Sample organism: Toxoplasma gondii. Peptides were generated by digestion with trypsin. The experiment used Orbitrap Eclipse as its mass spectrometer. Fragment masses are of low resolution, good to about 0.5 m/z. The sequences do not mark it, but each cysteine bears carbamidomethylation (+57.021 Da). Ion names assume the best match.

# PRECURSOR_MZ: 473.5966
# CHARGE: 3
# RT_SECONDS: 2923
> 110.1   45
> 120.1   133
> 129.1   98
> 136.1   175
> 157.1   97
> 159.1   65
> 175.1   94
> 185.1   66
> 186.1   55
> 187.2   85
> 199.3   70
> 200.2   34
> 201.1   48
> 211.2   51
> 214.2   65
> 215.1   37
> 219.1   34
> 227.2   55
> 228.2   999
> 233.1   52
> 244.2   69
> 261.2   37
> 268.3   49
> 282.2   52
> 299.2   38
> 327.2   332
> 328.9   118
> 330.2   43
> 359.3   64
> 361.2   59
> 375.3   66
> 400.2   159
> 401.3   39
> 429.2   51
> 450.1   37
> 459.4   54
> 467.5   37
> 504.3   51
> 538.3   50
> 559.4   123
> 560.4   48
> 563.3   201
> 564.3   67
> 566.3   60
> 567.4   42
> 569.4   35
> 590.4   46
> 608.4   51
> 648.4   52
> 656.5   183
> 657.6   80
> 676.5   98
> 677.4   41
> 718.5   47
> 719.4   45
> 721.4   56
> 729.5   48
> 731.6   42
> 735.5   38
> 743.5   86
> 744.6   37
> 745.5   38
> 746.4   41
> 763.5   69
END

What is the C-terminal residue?
Arginine [R].

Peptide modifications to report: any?
None to report.

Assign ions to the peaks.
228.2 [y2-H2O] | 563.3 [b4] | 656.5 [y6] | 136.1 [immonium Y] | 400.2 [b3] | 559.4 [y5] | 328.9 [y6++] | 129.1 [a1] | 676.5 [b5] | 157.1 [y1-H2O] | 175.1 [y1] | 743.5 [y7] | 657.6 [y6 M+1] | 763.5 [b6] | 564.3 [b4 M+1] | 359.3 [y3] | 560.4 [y5 M+1] | 677.4 [b5 M+1] | 401.3 [b3 M+1] | 745.5 [b6-H2O] | 744.6 [y7 M+1]

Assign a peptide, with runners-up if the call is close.
RQDYISPSLLAR (0.99)

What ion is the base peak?
The peak at m/z 228.2 is y2-H2O: the last 2 residues (AR), charge 1+ after loss of water.

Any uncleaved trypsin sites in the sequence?
Missed cleavages: 1; C-terminal to R1.